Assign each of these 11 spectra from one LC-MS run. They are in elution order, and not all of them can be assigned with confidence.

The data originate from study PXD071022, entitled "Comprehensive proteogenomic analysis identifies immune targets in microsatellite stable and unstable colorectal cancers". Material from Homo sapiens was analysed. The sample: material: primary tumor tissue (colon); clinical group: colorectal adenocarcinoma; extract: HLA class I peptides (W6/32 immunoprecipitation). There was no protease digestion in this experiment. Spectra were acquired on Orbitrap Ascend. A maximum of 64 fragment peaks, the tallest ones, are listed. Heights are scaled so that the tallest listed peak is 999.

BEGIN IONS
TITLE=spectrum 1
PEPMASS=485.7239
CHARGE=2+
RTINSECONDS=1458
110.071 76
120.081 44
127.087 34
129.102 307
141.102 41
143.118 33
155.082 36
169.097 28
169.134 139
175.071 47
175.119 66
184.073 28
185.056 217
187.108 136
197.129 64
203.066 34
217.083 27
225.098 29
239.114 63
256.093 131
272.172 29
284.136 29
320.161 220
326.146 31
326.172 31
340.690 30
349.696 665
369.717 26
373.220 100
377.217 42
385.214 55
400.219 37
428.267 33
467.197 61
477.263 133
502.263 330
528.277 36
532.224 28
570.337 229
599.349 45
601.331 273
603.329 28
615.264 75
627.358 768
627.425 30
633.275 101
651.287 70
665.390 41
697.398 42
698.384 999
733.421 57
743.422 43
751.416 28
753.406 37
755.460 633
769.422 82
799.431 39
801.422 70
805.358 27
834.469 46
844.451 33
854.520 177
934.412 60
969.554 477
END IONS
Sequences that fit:
1. THSHSTPGF [highly likely]
Elemental formula: C42H59N13O14 | Calculated mass: 969.4304 Da | Explained intensity: 8% | Bond coverage: 4 of 8 | Protein match: Mucin-3B (MUC3B, Q9H195) | Species: Homo sapiens
Matched peaks:
| m/z | ion |
|---|---|
| 110.07 | H immonium |
| 120.08 | F immonium |
| 239.11 | b2 |
| 320.16 | y3 |
| 326.15 | b3 |
| 532.22 | b5-H2O |
| 633.28 | b6-H2O |
| 651.29 | b6 |
| 805.36 | b8 |
Probably co-isolated: DSAPVETPR, charge 2, m/z 486.24; its peaks: y1 175.12, b2 203.07, y2 272.17, y3 373.22, y4 502.26, y5 601.33, y6 698.38, y7 769.42

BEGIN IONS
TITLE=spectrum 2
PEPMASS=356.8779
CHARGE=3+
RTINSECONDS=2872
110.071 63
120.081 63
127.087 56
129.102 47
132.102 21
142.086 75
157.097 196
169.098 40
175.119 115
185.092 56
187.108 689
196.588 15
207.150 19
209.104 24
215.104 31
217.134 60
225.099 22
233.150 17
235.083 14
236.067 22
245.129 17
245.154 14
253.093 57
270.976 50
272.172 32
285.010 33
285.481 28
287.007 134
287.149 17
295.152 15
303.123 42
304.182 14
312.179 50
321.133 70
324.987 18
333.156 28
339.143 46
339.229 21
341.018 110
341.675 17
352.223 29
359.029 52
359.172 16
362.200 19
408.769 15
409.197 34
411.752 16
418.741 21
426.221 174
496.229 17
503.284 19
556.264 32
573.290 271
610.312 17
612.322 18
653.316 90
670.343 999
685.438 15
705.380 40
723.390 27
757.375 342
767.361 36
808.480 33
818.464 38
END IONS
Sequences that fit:
1. DHSRVKLTL [highly likely]
Elemental formula: C46H81N15O14 | Calculated mass: 1067.6087 Da | Explained intensity: 8% | Bond coverage: 5 of 8 | Protein match: Tyrosine-protein phosphatase non-receptor type 12 (PTPN12, Q05209) | Residues: 71-79 | Species: Homo sapiens
Matched peaks:
| m/z | ion |
|---|---|
| 110.07 | H immonium |
| 132.10 | y1 |
| 225.10 | a2 |
| 233.15 | y2 |
| 235.08 | b2-H2O |
| 253.09 | b2 |
| 362.20 | b6²⁺ |
| 408.77 | y7²⁺ |
| 418.74 | b7²⁺ |
| 496.23 | b4 |
| 705.38 | b6-H2O |
| 723.39 | b6 |
| 818.46 | b7-H2O |
Probably co-isolated: DVPSPFNHR, charge 3, m/z 356.85; its peaks: y1 175.12, b2 215.10, y2 312.18, y3 426.22, y4 573.29, y5 670.34, y6 757.38

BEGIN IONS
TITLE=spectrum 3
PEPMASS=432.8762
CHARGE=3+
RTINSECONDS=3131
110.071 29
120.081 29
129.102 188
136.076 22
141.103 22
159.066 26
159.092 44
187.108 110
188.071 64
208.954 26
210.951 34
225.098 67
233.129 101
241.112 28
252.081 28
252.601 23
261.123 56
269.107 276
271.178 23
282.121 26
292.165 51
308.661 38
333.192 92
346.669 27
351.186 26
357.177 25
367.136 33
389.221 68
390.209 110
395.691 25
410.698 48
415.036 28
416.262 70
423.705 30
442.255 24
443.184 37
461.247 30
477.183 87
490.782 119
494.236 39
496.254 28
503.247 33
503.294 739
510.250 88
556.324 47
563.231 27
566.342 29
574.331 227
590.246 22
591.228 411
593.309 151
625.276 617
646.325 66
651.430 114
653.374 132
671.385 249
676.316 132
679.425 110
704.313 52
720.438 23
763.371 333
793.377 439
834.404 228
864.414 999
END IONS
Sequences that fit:
1. SHDHNIPYKW [highly likely]
Elemental formula: C60H81N17O16 | Calculated mass: 1295.6047 Da | Explained intensity: 15% | Bond coverage: 6 of 9 | Protein match: Protein-tyrosine kinase 6 (PTK6, Q13882) | Residues: 344-353 | Species: Homo sapiens
Matched peaks:
| m/z | ion |
|---|---|
| 110.07 | H immonium |
| 136.08 | Y immonium |
| 159.09 | W immonium |
| 225.10 | b2 |
| 333.19 | y2 |
| 477.18 | b4 |
| 496.25 | y3 |
| 563.23 | a5 |
| 591.23 | b5 |
| 593.31 | y4 |
| 676.32 | a6 |
| 704.31 | b6 |
Probably co-isolated: MHIQDPASQRL, charge 3, m/z 432.56; its peaks: b2 269.11, y3 416.26, y4 503.29, b4 510.25, y5 574.33, b5 625.28, y6 671.39

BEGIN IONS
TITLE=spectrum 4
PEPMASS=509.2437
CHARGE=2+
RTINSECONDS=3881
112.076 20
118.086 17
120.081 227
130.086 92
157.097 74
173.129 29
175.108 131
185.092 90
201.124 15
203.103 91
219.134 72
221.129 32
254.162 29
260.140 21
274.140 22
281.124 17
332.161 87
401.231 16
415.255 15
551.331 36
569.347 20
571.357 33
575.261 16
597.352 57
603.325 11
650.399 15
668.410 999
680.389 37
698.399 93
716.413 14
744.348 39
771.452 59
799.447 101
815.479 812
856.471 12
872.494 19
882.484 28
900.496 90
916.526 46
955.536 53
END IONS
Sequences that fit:
1. SPFHFQPSA [less likely]
Matched peaks:
| m/z | ion |
|---|---|
| 120.08 | F immonium |
| 157.10 | a2 |
| 185.09 | b2 |
| 274.14 | y3 |
| 332.16 | b3 |
| 744.35 | b6 |
Probably co-isolated: TTFPRPVTV, charge 2, m/z 509.29; its peaks: y1 118.09, b2 203.10, y2 219.13, y4 415.26, y5 571.36, b5 603.33, y6 668.41, b7 799.45, y7 815.48, b8 900.50, y8 916.53

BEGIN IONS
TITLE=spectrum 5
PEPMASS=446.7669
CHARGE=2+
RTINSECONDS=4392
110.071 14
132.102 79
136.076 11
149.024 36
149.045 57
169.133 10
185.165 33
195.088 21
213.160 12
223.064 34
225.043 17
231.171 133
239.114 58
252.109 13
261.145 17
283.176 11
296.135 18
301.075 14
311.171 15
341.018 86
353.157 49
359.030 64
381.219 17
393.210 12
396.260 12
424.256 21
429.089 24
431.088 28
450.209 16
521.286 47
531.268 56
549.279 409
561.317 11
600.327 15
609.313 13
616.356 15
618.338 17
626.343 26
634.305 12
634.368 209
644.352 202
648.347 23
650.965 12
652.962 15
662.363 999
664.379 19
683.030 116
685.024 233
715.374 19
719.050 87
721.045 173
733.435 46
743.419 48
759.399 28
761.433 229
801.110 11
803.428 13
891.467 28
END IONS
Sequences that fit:
1. THGGPVLVI [almost certain]
Elemental formula: C41H69N11O11 | Calculated mass: 891.5178 Da | Explained intensity: 66% | Bond coverage: 7 of 8 | Protein match: Macrophage colony-stimulating factor 1 receptor (CSF1R, P07333) | Residues: 654-662 | Species: Homo sapiens
Matched peaks:
| m/z | ion |
|---|---|
| 110.07 | H immonium |
| 132.10 | y1 |
| 195.09 | internal-HG |
| 213.16 | y2-H2O |
| 231.17 | y2 |
| 239.11 | b2 |
| 252.11 | internal-HGG |
| 296.14 | b3 |
| 311.17 | internal-GGPV |
| 353.16 | b4 |
| 381.22 | b8²⁺ |
| 450.21 | b5 |
| 521.29 | a6 |
| 531.27 | b6-H2O |
| 549.28 | b6 |
| 634.37 | a7 |
| 644.35 | b7-H2O |
| 662.36 | b7 |
| 733.44 | a8 |
| 743.42 | b8-H2O |
| 761.43 | b8 |

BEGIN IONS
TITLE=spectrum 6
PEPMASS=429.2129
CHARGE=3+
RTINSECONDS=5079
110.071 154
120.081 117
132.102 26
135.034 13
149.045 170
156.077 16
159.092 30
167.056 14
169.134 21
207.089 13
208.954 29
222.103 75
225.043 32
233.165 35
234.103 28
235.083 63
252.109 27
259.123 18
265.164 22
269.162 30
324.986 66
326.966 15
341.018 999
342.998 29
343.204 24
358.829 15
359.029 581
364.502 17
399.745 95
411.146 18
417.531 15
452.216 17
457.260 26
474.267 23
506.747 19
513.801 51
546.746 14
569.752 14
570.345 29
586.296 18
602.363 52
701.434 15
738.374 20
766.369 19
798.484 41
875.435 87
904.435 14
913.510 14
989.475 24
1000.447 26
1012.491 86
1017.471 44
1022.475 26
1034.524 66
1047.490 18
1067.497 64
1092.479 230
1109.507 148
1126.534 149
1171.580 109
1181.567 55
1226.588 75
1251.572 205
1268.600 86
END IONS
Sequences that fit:
1. NHERFFWHL [almost certain]
Elemental formula: C62H80N18O13 | Calculated mass: 1284.6152 Da | Explained intensity: 16% | Bond coverage: 4 of 8 | Protein match: Caspase-6 (CASP6, P55212) | Residues: 51-59 | Species: Homo sapiens
Matched peaks:
| m/z | ion |
|---|---|
| 110.07 | H immonium |
| 120.08 | F immonium |
| 132.10 | y1 |
| 159.09 | W immonium |
| 235.08 | b2-NH3 |
| 252.11 | b2 |
| 269.16 | y2 |
| 586.30 | y8²⁺ |
| 989.48 | a7 |
| 1000.45 | b7-NH3 |
| 1017.47 | b7 |
| 1034.52 | y7 |
| 1171.58 | y8 |

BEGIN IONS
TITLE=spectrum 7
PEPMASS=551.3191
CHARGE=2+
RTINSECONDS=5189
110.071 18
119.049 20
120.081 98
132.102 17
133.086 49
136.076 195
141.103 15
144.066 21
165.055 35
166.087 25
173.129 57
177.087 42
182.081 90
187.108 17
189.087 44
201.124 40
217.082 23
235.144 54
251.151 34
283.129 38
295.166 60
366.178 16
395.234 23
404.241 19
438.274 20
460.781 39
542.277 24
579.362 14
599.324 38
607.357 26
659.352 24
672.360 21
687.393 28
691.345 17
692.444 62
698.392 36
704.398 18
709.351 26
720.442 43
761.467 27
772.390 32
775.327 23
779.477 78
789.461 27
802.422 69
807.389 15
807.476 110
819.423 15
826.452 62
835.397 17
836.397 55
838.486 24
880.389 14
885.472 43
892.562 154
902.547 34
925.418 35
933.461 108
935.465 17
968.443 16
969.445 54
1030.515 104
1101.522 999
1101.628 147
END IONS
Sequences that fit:
1. HLKDLISLY [almost certain]
Elemental formula: C52H84N12O14 | Calculated mass: 1100.6230 Da | Explained intensity: 27% | Bond coverage: 5 of 8 | Protein match: RAS guanyl-releasing protein 1 (RASGRP1, O95267) | Residues: 358-366 | Species: Homo sapiens
Matched peaks:
| m/z | ion |
|---|---|
| 110.07 | H immonium |
| 136.08 | Y immonium |
| 182.08 | y1 |
| 251.15 | b2 |
| 295.17 | y2 |
| 395.23 | b7-H2O²⁺ |
| 404.24 | b7²⁺ |
| 460.78 | b8²⁺ |
| 579.36 | a5 |
| 607.36 | b5 |
| 692.44 | a6 |
| 720.44 | b6 |
| 779.48 | a7 |
| 789.46 | b7-H2O |
| 807.48 | b7 |
| 902.55 | b8-H2O |
| 1101.63 | prec |
Probably co-isolated: DTLDKVFTY, charge 2, m/z 551.28; its peaks: b2 217.08, y2 283.13, b6 672.36, y6 772.39, b7 819.42, y7 885.47

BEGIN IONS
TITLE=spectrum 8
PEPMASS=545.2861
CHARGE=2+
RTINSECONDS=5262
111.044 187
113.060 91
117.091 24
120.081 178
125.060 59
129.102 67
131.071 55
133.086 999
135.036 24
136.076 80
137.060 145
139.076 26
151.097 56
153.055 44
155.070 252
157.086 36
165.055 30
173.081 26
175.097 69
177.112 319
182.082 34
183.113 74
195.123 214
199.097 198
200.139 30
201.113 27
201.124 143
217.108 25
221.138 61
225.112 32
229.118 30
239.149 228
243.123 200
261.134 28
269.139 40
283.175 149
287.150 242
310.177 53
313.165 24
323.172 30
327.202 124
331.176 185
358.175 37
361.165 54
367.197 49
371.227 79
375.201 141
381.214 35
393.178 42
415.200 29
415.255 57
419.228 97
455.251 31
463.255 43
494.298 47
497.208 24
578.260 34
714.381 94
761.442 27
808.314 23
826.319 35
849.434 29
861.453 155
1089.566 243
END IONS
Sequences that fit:
1. EVFGYLAKY [highly likely]
Elemental formula: C54H76N10O14 | Calculated mass: 1088.5542 Da | Explained intensity: 19% | Bond coverage: 6 of 8 | Protein match: Mediator of RNA polymerase II transcription subunit 12 (MED12, Q93074) | Residues: 141-149 | Species: Homo sapiens
Matched peaks:
| m/z | ion |
|---|---|
| 120.08 | F immonium |
| 136.08 | Y immonium |
| 182.08 | y1 |
| 201.12 | a2 |
| 229.12 | b2 |
| 310.18 | y2 |
| 358.18 | b3-H2O |
| 381.21 | y3 |
| 415.20 | b4-H2O |
| 494.30 | y4 |
| 578.26 | b5-H2O |
| 714.38 | y6 |
| 861.45 | y7 |
| 1089.57 | prec |

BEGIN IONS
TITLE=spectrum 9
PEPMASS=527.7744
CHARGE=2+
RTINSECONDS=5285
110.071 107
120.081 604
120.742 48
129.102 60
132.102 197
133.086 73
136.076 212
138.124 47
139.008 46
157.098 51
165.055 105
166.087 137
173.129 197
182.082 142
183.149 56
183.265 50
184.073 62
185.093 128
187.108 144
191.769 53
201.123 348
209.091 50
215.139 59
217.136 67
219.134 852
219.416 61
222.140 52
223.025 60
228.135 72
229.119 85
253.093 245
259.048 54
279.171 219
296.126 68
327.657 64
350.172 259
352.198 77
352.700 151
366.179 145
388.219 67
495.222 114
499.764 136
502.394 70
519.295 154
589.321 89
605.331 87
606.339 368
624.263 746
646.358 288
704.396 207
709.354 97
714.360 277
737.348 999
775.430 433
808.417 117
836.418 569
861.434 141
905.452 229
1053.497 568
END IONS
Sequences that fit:
1. DHIEELVSL [almost certain]
Elemental formula: C46H75N11O17 | Calculated mass: 1053.5342 Da | Explained intensity: 42% | Bond coverage: 7 of 8 | Protein match: Vacuolar protein sorting-associated protein 8 homolog (VPS8, Q8N3P4) | Residues: 963-971 | Species: Homo sapiens
Matched peaks:
| m/z | ion |
|---|---|
| 110.07 | H immonium |
| 132.10 | y1 |
| 187.11 | internal-VS |
| 201.12 | y2-H2O |
| 219.13 | y2 |
| 253.09 | b2 |
| 366.18 | b3 |
| 495.22 | b4 |
| 624.26 | b5 |
| 709.35 | a6 |
| 737.35 | b6 |
| 808.42 | a7 |
| 836.42 | b7 |

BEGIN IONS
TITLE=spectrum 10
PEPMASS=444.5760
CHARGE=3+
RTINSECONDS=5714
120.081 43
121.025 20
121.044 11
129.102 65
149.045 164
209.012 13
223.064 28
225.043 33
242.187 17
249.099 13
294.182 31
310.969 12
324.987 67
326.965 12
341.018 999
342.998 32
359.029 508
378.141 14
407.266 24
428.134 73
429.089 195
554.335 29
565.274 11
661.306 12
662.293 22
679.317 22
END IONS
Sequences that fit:
1. QHELGNVFLKF [highly likely]
Elemental formula: C63H94N16O16 | Calculated mass: 1330.7034 Da | Explained intensity: 9% | Bond coverage: 5 of 10 | Protein match: Phosphatidylinositol 3,4,5-trisphosphate-dependent Rac exchanger 1 protein (PREX1, Q8TCU6) | Residues: 128-138 | Species: Homo sapiens
Matched peaks:
| m/z | ion |
|---|---|
| 120.08 | F immonium |
| 249.10 | b2-NH3 |
| 294.18 | y2 |
| 378.14 | b3-NH3 |
| 407.27 | y3 |
| 554.34 | y4 |
| 565.27 | b5 |
| 661.31 | b6-H2O |
| 662.29 | b6-NH3 |
| 679.32 | b6 |

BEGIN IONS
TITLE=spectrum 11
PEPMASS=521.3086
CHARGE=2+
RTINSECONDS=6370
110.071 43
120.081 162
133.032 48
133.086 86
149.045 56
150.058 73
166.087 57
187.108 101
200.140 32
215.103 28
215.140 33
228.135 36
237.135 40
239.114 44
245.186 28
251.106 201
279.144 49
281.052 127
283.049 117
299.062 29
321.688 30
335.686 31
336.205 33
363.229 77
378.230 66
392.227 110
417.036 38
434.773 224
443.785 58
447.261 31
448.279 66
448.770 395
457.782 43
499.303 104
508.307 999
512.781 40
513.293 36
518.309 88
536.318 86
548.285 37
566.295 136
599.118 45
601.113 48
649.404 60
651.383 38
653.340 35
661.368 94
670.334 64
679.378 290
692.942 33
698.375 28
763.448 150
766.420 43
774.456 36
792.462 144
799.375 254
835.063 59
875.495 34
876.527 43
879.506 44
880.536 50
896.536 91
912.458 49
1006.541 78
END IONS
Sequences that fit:
1. VHVTVINLF [highly likely]
Elemental formula: C50H80N12O12 | Calculated mass: 1040.6019 Da | Explained intensity: 13% | Bond coverage: 6 of 8 | Protein match: Nonsense-mediated mRNA decay factor SMG7 (SMG7, Q92540) | Residues: 295-303 | Species: Homo sapiens
Matched peaks:
| m/z | ion |
|---|---|
| 110.07 | H immonium |
| 120.08 | F immonium |
| 166.09 | y1 |
| 237.14 | b2 |
| 336.21 | b3 |
| 518.31 | b5-H2O |
| 536.32 | b5 |
| 649.40 | b6 |
| 763.45 | b7 |
| 876.53 | b8 |